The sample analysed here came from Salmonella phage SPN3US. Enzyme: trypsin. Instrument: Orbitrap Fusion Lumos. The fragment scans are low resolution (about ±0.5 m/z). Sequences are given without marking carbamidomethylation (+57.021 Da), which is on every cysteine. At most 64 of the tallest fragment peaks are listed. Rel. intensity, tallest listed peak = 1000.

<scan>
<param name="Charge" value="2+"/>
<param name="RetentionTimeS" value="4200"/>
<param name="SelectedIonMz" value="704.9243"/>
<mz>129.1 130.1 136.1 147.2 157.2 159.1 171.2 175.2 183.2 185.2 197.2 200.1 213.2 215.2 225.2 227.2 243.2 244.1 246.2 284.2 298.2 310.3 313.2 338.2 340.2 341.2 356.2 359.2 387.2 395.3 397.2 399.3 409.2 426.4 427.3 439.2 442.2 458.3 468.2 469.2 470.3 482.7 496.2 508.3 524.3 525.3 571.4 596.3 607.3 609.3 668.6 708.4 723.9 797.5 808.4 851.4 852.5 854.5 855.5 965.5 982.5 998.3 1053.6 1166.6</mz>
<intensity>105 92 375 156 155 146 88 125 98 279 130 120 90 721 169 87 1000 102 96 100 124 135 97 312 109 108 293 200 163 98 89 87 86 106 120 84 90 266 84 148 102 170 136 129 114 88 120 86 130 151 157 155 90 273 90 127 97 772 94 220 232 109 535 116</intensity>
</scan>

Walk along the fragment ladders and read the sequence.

At charge 2+, a precursor m/z of 704.9243 gives a neutral mass of 1407.834 Da.

Start at 19.018 (water plus a proton) and follow the y series from the C-terminus:
y1 147.2: +128.2 = K/Q
y2 246.2: +99.0 = V
y3 359.2: +113.0 = L/I
y4 458.3: +99.1 = V
y5 571.4: +113.1 = L/I
y7 797.5: +226.1 = maybe E + P, or L/I + L/I; order not shown
y8 854.5: +57.0 = G
y9 982.5: +128.0 = K/Q
y10 1053.6: +71.1 = A
y11 1166.6: +113.0 = L/I
End of the y ladder to MH+: 242.2 = maybe E + L/I, or K/Q + N; order not shown

Here is the b series, read from the N-terminus and starting from a proton (1.007):
b2 243.2: +242.2 = maybe E + L/I, or K/Q + N; order not shown
b3 356.2: +113.0 = L/I
b4 427.3: +71.1 = A

From these steps alone: [242.2 Da]LA(K/Q)G[226.1 Da]LVLV(K/Q). Each L may be isoleucine.

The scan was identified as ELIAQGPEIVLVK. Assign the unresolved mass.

- EL: calculated 242.127, observed 242.2
- PE: calculated 226.095, observed 226.1
Whole peptide: calculated 1407.834 Da, measured 1407.834.

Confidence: 0.99
Fragment matches: 147.2 -> y1, 246.2 -> y2, 359.2 -> y3, 458.3 -> y4, 571.4 -> y5, 797.5 -> y7, 854.5 -> y8, 982.5 -> y9, 1053.6 -> y10, 1166.6 -> y11, 243.2 -> b2, 356.2 -> b3, 427.3 -> b4, 129.1 -> y1-H2O, 965.5 -> y9-NH3, 225.2 -> b2-H2O, 338.2 -> b3-H2O, 409.2 -> b4-H2O, 215.2 -> a2, 399.3 -> a4 or y7 2+, 855.5 -> y8 13C